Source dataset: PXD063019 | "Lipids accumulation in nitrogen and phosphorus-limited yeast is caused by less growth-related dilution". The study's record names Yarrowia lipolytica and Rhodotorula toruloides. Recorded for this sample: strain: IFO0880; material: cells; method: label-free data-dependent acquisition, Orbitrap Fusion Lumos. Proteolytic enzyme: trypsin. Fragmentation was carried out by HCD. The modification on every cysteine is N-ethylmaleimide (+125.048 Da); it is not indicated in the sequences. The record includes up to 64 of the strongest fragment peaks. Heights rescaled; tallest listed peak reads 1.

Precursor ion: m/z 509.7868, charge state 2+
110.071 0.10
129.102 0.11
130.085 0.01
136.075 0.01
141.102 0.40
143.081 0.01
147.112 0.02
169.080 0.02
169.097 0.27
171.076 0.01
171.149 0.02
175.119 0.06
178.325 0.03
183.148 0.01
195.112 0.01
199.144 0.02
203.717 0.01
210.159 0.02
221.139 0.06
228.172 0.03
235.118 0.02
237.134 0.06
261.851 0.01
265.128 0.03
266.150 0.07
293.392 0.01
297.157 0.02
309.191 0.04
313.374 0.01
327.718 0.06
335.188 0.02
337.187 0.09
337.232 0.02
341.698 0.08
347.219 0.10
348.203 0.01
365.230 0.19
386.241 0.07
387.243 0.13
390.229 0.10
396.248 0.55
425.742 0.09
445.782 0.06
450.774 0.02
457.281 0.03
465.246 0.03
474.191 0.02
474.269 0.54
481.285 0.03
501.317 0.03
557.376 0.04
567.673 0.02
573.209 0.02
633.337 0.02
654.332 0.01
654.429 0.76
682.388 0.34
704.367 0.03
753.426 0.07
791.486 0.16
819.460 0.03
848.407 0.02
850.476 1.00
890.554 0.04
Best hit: APPAPQAPAAK, 99%
Mods: none
Molecular formula: C46H75N13O13
Precursor error: -1.7 ppm
Cleavages seen: 7 of 10
Measured neutral mass: 1017.559 Da
Peaks accounted for:
ion	m/z
y1	147.11
y4	386.24
y5	457.28
y7	682.39
y7(2+)	341.70
y8	753.43
y9	850.48
y9(2+)	425.74
y10(2+)	474.27
b2	169.10
b3	266.15
b4	337.19
b7	633.34
y1-18	129.10
y1-17	130.09
a2	141.10
a4	309.19
int(AA)	143.08
int(PP)	195.11
int(APQ)	297.16
int(PAPQA)	465.25
Probable co-eluting peptide: KVHPAIVVR (2+, m/z 509.83): y1 175.12, b2 228.17, b3 365.23, y5 557.38, y6 654.43, y7 791.49, y8 890.55